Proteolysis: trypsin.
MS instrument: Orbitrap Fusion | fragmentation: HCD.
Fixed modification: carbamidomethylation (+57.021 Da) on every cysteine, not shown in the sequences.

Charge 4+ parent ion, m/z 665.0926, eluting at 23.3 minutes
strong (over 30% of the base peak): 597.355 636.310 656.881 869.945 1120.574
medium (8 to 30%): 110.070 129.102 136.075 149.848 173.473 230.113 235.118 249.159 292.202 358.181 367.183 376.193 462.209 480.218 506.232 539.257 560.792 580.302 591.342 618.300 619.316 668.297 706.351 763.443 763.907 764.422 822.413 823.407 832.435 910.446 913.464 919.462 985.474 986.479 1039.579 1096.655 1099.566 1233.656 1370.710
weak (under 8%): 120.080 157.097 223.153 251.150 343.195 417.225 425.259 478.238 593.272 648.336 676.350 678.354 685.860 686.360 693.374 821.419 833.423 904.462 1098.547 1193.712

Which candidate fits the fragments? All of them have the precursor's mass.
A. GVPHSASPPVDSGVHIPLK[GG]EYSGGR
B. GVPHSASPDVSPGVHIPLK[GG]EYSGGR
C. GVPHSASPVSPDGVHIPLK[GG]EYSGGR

Answer: C, GVPHSASPVSPDGVHIPLK[GG]EYSGGR. The matched b and y ions number 14 for A, 14 for B and 20 for C.

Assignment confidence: very strong, 99%
Ion assignments: 1120.574 -> y9 | 869.945 -> y15^2 | 636.310 -> b7 | 619.316 -> int. PDGVHI | 913.464 -> y16^2 | 668.297 -> y6 | 539.257 -> y5 | 235.118 -> int. PH | 367.183 -> b8^2 | 506.232 -> int. PDGVH | 560.792 -> y9^2 | 618.300 -> b7-H2O | 832.435 -> b9 | 129.102 -> a2 | 480.218 -> int. PHSAS | 1233.656 -> y10 | 110.070 -> imm H | 763.907 -> y13^2 | 376.193 -> y4 | 358.181 -> y4-H2O | 136.075 -> imm Y | 580.302 -> y15^3 | 1370.710 -> y11 | 910.446 -> y7 | 919.462 -> b10 | 686.360 -> y11^2 M+1 | 904.462 -> y16-H2O^2 | 478.238 -> b5 | 821.419 -> y14^2 | 685.860 -> y11^2 | 223.153 -> int. HI-CO | 157.097 -> b2 | 648.336 -> int. LK[GG]EY | 251.150 -> int. HI